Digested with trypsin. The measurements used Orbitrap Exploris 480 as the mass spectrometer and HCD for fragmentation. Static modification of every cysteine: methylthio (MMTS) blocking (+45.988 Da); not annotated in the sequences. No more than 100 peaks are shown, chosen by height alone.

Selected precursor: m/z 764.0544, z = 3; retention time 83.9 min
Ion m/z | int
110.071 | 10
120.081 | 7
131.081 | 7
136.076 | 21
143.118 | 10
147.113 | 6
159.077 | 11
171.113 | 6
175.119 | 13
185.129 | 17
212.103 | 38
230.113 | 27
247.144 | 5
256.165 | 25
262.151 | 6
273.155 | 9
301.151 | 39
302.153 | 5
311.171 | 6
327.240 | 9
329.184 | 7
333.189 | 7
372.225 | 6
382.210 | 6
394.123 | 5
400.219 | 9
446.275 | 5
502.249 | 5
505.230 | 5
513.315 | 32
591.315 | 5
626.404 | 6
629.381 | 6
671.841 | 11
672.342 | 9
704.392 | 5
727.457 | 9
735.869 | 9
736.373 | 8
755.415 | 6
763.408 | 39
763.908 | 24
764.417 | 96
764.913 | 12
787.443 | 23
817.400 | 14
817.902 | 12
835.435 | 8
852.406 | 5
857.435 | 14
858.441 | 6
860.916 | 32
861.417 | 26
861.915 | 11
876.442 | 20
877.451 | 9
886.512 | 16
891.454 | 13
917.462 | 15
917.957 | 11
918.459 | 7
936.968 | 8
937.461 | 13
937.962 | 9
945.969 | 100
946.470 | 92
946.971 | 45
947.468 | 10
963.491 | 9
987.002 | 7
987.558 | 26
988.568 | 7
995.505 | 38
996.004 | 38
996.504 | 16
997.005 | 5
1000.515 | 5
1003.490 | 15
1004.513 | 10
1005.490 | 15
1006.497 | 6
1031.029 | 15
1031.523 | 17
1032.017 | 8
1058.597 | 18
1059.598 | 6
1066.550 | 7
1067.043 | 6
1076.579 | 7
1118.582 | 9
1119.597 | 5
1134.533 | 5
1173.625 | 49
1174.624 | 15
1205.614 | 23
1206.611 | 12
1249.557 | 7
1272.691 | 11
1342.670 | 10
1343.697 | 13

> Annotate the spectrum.
y1 +R at 175.119, y7 at 891.454, y9 +NL at 1118.582, y10 +S at 1205.614, y11 +H at 1342.670, y11 2+ at 671.841, y13 2+ +GA at 735.869, y14 2+ +Y at 817.400, y15 2+ +S at 860.916, y16 2+ +L at 917.462, y17 2+ +G at 945.969, y18 2+ +V at 995.505, y19 2+ +A at 1031.029, y20 2+ +A at 1066.550, b2 +AS at 159.077, b3 +A at 230.113, b4 +A at 301.151, b5 +V at 400.219, y15-NH3 2+ at 852.406, y17-H2O 2+ at 936.968, y17-NH3 2+ at 937.461, b3-H2O at 212.103, b5-H2O at 382.210, a2 at 131.081, a4 at 273.155, a5 at 372.225, int(AV-CO) at 143.118, int(AV) at 171.113, int(SAAV) at 329.184, H immonium at 110.071, Y immonium at 136.076, b4 M+1 at 302.153, y11 2+ M+1 at 672.342, y13 2+ M+1 at 736.373, y14 2+ M+1 at 817.902, y15 2+ M+1 at 861.417, y15 2+ M+2 at 861.915, y16 2+ M+1 at 917.957, y16 2+ M+2 at 918.459, y17-NH3 2+ M+1 at 937.962, y17 2+ M+1 at 946.470, y17 2+ M+2 at 946.971, y17 2+ M+3 at 947.468, y18 2+ M+1 at 996.004, y18 2+ M+2 at 996.504, y18 2+ M+3 at 997.005, y19 2+ M+1 at 1031.523, y19 2+ M+2 at 1032.017, y20 2+ M+1 at 1067.043, y10 M+1 at 1206.611

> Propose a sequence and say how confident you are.
ASAAVGLSYGAHSNLCINQIVR
Est. probability: 98%
Lower-ranked matches: none in contention

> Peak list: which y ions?
y1, y7, y9, y10, y11, y13, y14, y15, y16, y17, y18, y19 and y20.